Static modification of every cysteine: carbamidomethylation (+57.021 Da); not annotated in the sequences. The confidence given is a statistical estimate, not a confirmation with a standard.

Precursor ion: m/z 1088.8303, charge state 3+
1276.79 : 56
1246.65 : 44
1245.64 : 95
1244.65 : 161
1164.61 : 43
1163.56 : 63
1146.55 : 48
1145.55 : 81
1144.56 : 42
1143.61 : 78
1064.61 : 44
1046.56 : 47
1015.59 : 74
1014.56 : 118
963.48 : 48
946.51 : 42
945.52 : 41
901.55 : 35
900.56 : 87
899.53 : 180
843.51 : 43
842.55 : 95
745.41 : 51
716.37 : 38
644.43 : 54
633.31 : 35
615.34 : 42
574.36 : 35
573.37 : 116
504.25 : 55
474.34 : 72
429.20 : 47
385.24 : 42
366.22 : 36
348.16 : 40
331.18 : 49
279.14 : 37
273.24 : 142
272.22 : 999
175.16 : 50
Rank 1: SGVSPTDDGFTVIQSGEDDITEDGPTAVSDPR [99%]
Chemical formula: C135H210N36O58
Bonds covered: 15 of 31
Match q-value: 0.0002
From protein: Dynamin-type G domain-containing protein (Tb07.22O10.400, Q57XN3)
Location: 156-187
Taxon: Trypanosoma brucei
Observed mass: 3263.469 Da
Order not shown by the fragments: S1-S4, P5-F10, Q14-I20, T26-A27, S29-D30
Interpreted peaks: y1 = 175.16, y2 = 272.22, y4 = 474.34, y5 = 573.37, y7 = 745.41, y8 = 842.55, y9 = 899.53, y10 = 1014.56, y11 = 1143.61, y12 = 1244.65, b4 = 331.18, b10 = 963.48, b11 = 1064.61, b12 = 1163.56, b13 = 1276.79, b11-H2O = 1046.56, b12-H2O = 1145.55, y5 M+1 = 574.36, y8 M+1 = 843.51, y9 M+1 = 900.56, y10 M+1 = 1015.59, y11 M+1 = 1144.56, b12-H2O M+1 = 1146.55, b12 M+1 = 1164.61, y12 M+1 = 1245.64

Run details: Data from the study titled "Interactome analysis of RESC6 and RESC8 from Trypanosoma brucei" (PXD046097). Origin (species): Trypanosoma brucei. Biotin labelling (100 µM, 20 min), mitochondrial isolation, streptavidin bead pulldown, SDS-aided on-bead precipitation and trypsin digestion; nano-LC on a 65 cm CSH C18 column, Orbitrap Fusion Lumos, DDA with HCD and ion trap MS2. Experimental condition: strain: procyclic form 29-13; material: mitochondrial extract; extract: streptavidin pulldown of biotinylated proteins; genotype: RESC8-TurboID, RESC14 RNAi. The protease used was trypsin. Acquisition: HCD on Orbitrap Fusion Lumos. Fragment tolerance: 0.5 m/z.